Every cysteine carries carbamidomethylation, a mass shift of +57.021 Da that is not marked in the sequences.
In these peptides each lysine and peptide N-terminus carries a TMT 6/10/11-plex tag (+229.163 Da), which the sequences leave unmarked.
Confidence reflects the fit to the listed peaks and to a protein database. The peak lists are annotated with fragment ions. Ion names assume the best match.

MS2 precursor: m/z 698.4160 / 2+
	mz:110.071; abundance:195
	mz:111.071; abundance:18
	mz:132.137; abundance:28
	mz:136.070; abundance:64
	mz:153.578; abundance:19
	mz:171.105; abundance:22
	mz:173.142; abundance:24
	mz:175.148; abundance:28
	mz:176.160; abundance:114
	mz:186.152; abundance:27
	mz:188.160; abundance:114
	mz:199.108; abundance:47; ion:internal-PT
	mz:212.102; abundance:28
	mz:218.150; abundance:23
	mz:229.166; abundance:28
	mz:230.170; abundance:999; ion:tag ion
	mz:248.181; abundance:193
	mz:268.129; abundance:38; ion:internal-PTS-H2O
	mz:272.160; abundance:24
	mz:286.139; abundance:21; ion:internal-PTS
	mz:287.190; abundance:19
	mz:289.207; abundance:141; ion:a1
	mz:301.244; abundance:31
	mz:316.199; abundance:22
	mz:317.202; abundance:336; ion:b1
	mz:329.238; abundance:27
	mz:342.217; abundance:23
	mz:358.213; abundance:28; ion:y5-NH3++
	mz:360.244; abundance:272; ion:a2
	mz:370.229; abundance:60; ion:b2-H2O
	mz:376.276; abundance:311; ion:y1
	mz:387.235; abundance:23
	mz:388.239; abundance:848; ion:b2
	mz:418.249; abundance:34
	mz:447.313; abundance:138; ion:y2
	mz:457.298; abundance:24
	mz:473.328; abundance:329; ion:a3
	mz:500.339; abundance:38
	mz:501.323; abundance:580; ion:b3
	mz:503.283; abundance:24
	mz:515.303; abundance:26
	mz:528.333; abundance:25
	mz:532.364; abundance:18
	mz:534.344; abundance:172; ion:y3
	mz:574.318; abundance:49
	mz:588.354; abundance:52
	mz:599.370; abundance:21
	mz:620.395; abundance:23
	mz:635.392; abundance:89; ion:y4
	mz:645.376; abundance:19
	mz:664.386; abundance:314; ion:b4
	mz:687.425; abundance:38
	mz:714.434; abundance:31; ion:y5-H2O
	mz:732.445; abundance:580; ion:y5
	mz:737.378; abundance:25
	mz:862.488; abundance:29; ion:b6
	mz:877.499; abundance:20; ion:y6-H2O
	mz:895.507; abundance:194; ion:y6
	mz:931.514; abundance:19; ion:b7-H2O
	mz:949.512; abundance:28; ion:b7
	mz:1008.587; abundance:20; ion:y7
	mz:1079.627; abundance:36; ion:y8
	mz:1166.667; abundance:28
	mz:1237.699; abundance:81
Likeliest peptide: SAIYPTSAK, confident, 99%
PTMs: only the fixed ones | Elemental formula: C58[13C]8H108N12[15N]2O18 | Theoretical neutral mass: 1394.8175 Da | Error: -0.0 ppm | Intensity explained: 78% | Backbone bonds with an ion: 8 of 8 | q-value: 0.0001 | Protein: Mitochondrial peptide methionine sulfoxide reductase (MSRA, Q9UJ68) | Species: Homo sapiens | Neutral mass: 1394.817 Da

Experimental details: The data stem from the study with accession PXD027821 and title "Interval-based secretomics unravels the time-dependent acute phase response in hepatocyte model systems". The sample was prepared from Homo sapiens. Secretomes dried, processed by SP3, digested with trypsin/LysC, TMT-labelled, pooled, high-pH reversed-phase fractionated into 8 fractions; nanoLC C18 50 cm, DDA on Q Exactive Plus or Orbitrap Fusion Lumos. The protease here was trypsin.